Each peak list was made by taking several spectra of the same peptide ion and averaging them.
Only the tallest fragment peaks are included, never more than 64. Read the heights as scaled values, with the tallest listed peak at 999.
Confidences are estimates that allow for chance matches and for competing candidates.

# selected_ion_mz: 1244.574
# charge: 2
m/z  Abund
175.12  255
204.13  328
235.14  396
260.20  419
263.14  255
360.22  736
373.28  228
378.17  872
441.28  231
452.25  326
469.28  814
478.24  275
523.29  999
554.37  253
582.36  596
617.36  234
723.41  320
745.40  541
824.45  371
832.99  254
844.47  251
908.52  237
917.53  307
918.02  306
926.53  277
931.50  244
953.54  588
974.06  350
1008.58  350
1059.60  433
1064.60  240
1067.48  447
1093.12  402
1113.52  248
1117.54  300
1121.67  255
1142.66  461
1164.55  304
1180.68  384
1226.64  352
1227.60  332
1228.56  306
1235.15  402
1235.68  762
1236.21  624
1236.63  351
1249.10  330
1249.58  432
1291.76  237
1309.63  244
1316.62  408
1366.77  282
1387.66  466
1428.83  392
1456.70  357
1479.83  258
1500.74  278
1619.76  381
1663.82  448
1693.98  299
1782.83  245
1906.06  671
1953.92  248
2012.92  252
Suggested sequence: GVYTNPN(deam)YGDEGYAAAVGGGLQWK (tentative, 45%) / GVYTN(deam)PNYGDEGYAAAVGGGLQWK (doubtful, 15%)
Matched peaks (first sequence):
  745.40 y7
  844.47 y8
  1953.92 y19

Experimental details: Organism of origin: Escherichia coli. Fragmentation = HCD.